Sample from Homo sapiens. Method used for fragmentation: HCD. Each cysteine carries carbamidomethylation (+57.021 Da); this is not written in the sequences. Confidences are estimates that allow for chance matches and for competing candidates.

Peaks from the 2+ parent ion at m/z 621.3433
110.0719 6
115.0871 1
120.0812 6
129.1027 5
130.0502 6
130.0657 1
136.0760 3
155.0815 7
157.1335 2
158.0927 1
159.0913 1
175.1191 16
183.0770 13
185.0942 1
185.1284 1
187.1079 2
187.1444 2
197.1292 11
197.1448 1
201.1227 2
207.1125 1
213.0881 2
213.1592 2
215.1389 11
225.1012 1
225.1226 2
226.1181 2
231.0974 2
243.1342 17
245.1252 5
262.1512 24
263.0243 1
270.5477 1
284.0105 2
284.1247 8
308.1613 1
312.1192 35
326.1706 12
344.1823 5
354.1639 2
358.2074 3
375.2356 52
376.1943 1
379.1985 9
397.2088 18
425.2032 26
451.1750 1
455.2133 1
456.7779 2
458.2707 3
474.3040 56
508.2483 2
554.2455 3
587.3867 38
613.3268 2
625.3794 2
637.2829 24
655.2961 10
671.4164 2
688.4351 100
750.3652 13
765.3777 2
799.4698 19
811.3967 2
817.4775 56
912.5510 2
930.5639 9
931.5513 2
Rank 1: [-17.0265]-QAELETLVLSR
ID confidence: 99%
Other candidates: n/a
PTMs: cyclisation to pyroglutamate on the N-terminus | Formula: C54H92N14O19 | Error: +4.6 ppm | Bond coverage: 9 of 10 | Protein match: Perilipin-5 (PLIN5, Q00G26) | Position in protein: 278-288 | Organism: Homo sapiens | Precursor neutral mass: 1240.672 Da | Order not shown by the fragments: Q1-A2
Peak labels: a(2) = 155.0815 | y(1)-NH3 = 158.0927 | y(1) = 175.1191 | b(2) = 183.0770 | int(TL-CO) = 187.1444 | int(TL-H2O) = 197.1292 | int(LS) = 201.1227 | int(ET-H2O) = 213.0881 | int(LV) = 213.1592 | int(TL) = 215.1389 | int(EL-H2O) = 225.1226 | int(ET) = 231.0974 | int(EL) = 243.1342 | y(2)-NH3 = 245.1252 | y(2) = 262.1512 | a(3) = 284.1247 | b(3) = 312.1192 | int(LET-H2O) = 326.1706 | int(LET) = 344.1823 | y(3)-NH3 = 358.2074 | y(3) = 375.2356 | a(4) = 397.2088 | b(4) = 425.2032 | y(8)-H2O(2+) = 456.7779 | y(4) = 474.3040 | b(5) = 554.2455 | y(5) = 587.3867 | b(6)-H2O = 637.2829 | b(6) = 655.2961 | y(6) = 688.4351 | b(7)-H2O = 750.3652 | y(7)-H2O = 799.4698 | y(7) = 817.4775 | y(8)-H2O = 912.5510 | y(8) = 930.5639